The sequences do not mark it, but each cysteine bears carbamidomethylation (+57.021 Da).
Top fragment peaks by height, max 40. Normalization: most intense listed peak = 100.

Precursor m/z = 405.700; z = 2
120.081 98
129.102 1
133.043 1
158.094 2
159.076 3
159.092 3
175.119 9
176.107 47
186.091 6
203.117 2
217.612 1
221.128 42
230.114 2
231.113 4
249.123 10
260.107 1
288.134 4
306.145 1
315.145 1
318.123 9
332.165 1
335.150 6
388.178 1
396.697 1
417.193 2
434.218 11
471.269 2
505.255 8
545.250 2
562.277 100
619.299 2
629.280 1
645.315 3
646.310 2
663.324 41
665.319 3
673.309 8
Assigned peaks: [(175.119, "y1 +R"), (335.150, "y2 +C"), (434.218, "y3 +V"), (505.255, "y4 +A"), (562.277, "y5 +G"), (663.324, "y6 +T"), (332.165, "y6 2+"), (249.123, "b2 +FT"), (306.145, "b3 +G"), (158.094, "y1-NH3"), (318.123, "y2-NH3"), (417.193, "y3-NH3"), (545.250, "y5-NH3"), (645.315, "y6-H2O"), (231.113, "b2-H2O"), (288.134, "b3-H2O"), (221.128, "a2"), (396.697, "precursor-H2O 2+"), (159.076, "TG internal"), (230.114, "TGA internal"), (260.107, "VC internal"), (120.081, "imm. F"), (133.043, "imm. C(cam)")]
Top hit: FTGAVCR
Estimated confidence: firm
Modified residues: only the fixed ones | Intensity explained: 82% | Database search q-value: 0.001 | Organism: Dicentrarchus labrax | Stretches of unproven order: none

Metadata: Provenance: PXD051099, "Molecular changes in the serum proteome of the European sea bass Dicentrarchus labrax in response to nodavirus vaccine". The sample was sourced from Dicentrarchus labrax. Sample conditions: material: blood serum. Peptides were generated by digestion with trypsin. Note that the instrument was Orbitrap Exploris 480.